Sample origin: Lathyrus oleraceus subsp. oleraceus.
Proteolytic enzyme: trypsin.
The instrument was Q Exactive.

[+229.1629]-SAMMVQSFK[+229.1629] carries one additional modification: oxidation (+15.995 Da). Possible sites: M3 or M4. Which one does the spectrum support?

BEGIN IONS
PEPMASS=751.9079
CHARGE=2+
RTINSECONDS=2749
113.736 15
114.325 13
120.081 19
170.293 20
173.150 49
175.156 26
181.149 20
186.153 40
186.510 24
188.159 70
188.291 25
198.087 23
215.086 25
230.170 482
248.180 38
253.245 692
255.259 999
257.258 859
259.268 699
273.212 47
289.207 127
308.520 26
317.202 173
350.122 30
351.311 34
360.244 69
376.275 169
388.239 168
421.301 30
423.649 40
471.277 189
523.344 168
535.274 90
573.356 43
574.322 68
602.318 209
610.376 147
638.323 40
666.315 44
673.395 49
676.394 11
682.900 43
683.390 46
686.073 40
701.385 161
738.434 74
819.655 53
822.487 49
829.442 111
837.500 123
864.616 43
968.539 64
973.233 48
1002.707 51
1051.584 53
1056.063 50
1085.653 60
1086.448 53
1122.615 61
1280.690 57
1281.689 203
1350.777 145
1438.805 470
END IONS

The fragment evidence, b3 at 535.274 and y6 at 968.539, agrees with M3 but not with M4. Modified at M3: [+229.1629]-SAM[+15.9949]MVQSFK[+229.1629].

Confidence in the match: high, 99%
Peak assignments: [(376.275, "y1"), (523.344, "y2"), (610.376, "y3"), (738.434, "y4"), (837.500, "y5"), (968.539, "y6"), (317.202, "b1"), (388.239, "b2"), (535.274, "b3"), (666.315, "b4"), (1051.584, "y7-CH4SO"), (1122.615, "y8-CH4SO"), (471.277, "b3-CH4SO"), (602.318, "b4-CH4SO"), (701.385, "b5-CH4SO"), (829.442, "b6-CH4SO"), (289.207, "a1"), (360.244, "a2"), (638.323, "a4"), (120.081, "F immonium"), (230.170, "tag ion")]